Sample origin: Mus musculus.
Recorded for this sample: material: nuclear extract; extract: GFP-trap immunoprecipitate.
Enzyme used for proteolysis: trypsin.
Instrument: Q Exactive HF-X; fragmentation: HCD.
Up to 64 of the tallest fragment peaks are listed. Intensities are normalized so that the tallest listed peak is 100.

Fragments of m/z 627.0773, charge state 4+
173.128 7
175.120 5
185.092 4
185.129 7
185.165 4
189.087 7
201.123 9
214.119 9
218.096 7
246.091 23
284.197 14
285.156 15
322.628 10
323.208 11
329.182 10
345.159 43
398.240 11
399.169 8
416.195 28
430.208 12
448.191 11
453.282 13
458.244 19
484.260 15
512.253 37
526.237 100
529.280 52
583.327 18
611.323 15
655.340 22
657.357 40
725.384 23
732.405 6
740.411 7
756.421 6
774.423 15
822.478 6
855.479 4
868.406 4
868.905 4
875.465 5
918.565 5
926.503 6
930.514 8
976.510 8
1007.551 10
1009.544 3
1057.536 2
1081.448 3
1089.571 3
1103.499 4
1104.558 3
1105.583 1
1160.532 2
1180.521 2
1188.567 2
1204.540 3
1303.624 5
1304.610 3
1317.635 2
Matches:
- VTLNRDINMMDILTTPSMSKPK (confidence 90%)
Molecular formula: C106H185N29O34S3 | Theoretical neutral mass: 2504.2801 Da | Precursor mass error: +0.0 ppm | Protein's organism: Mus musculus | Observed mass: 2504.280 Da | Order not fixed by the main ion series: V1-T2, L3-N8, P16-K22
Annotated peaks: y_7 at 774.42; y_8 at 875.47; y_9 at 976.51; b_2 at 201.12; b_8 at 926.50; b_9 at 1057.54; b_9^2 at 529.28; b_10 at 1188.57; b_11 at 1303.62; y_7-H2O at 756.42; a_2 at 173.13